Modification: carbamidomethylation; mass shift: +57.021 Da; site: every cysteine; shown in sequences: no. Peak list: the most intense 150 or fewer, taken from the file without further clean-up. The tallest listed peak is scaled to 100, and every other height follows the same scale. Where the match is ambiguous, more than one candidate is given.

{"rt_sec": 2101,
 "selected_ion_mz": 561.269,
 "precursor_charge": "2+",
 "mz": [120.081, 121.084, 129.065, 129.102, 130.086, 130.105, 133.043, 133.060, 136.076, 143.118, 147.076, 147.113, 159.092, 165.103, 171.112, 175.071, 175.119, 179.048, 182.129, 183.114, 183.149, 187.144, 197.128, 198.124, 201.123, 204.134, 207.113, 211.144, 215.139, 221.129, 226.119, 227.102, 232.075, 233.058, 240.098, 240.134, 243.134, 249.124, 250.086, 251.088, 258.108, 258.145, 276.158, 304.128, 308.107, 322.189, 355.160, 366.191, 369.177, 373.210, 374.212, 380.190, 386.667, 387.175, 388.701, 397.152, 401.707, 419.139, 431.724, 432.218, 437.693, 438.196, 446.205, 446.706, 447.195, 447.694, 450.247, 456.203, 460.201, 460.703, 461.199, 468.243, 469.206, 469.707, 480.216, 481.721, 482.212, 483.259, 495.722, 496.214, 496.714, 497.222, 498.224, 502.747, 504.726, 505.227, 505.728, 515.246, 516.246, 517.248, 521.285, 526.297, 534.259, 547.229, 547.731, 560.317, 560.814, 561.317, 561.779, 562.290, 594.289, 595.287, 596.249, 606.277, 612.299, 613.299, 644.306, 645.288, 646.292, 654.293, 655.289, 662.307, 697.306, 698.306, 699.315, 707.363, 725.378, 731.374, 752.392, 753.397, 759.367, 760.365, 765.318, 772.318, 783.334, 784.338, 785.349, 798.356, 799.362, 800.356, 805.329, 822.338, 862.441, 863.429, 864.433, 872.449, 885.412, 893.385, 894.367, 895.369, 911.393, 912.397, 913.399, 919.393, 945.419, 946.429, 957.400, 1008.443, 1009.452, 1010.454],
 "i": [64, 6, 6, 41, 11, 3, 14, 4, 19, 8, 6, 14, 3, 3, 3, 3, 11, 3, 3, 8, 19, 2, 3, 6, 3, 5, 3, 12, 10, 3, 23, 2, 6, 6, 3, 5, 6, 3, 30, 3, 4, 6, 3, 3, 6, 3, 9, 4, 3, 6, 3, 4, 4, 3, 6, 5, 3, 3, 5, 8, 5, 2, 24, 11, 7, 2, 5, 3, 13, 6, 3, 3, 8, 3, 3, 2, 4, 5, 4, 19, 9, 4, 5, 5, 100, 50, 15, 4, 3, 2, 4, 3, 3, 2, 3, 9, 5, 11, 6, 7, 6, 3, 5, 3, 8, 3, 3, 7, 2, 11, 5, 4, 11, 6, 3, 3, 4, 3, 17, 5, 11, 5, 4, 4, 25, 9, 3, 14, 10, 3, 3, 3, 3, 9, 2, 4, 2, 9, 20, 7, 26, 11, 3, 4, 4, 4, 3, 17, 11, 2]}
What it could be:
- LPQEKEFCA - high, 99%
Mods: only the fixed ones
Calculated monoisotopic mass: 1120.5223 Da
Explained intensity: 53%
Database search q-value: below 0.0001
Peak identities: 120.081 -> immonium F | 121.084 -> immonium F M+1 | 133.043 -> immonium C(cam) | 183.149 -> a2+ | 198.124 -> internal-PQ-CO | 211.144 -> b2+ | 226.119 -> internal-PQ | 232.075 -> y2-H2O+ | 240.098 -> internal-QE-H2O | 240.134 -> internal-EK-H2O | 250.086 -> y2+ | 251.088 -> y2+ M+1 | 258.108 -> internal-QE | 258.145 -> internal-EK | 308.107 -> internal-FC | 355.160 -> internal-PQE | 397.152 -> y3+ | 447.195 -> y7-H2O++ | 447.694 -> y7-H2O++ M+1 | 456.203 -> y7++ | 468.243 -> b4+ | 483.259 -> internal-PQEK | 495.722 -> y8-H2O++ | 496.214 -> y8-NH3++ | 496.714 -> y8-NH3++ M+1 | 504.726 -> y8++ | 505.227 -> y8++ M+1 | 505.728 -> y8++ M+2 | 515.246 -> internal-QEKE | 534.259 -> internal-EKEF | 612.299 -> internal-PQEKE | 613.299 -> internal-PQEKE M+1 | 654.293 -> y5+ | 725.378 -> b6+ | 759.367 -> internal-PQEKEF | 760.365 -> internal-PQEKEF M+1 | 765.318 -> y6-H2O+ | 783.334 -> y6+ | 784.338 -> y6+ M+1 | 872.449 -> b7+ | 893.385 -> y7-H2O+ | 894.367 -> y7-NH3+ | 895.369 -> y7-NH3+ M+1 | 911.393 -> y7+ | 912.397 -> y7+ M+1 | 913.399 -> y7+ M+2 | 1008.443 -> y8+ | 1009.452 -> y8+ M+1 | 1010.454 -> y8+ M+2

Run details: This sample is of Dicentrarchus labrax origin. Digest: trypsin. Instrument | Orbitrap Exploris 480.